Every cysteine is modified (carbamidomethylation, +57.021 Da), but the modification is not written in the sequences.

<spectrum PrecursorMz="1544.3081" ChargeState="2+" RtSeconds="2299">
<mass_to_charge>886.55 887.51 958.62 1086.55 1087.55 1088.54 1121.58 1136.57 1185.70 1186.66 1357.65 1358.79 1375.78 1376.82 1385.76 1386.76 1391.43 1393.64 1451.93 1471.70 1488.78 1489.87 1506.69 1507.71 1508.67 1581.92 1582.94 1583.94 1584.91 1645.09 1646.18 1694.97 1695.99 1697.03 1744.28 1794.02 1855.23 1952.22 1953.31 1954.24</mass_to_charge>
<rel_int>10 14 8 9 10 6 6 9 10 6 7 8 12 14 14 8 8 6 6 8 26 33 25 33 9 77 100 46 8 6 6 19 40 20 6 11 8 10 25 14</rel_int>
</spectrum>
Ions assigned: 886.55 (y8), 1086.55 (y10), 1136.57 (b10), 1185.70 (y11), 1186.66 (y11 iso1), 1375.78 (b13-H2O), 1376.82 (b13-NH3), 1385.76 (y13), 1386.76 (y13 iso1), 1393.64 (b13), 1488.78 (b14-H2O), 1506.69 (b14), 1581.92 (y15), 1694.97 (y16), 1794.02 (y17), 1952.22 (y19)
Candidate sequences:
1. IGMTQIFTEN(deam)GTVIPVTVVEAGPCVVVQK, 0.75
2. none of these, 0.25

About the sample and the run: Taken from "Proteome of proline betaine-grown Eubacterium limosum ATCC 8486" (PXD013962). Taxonomy: Eubacterium limosum. Digestion of the proteins employed trypsin. Acquisition instrument: Orbitrap Fusion. Fragment m/z values are accurate only to about 0.5.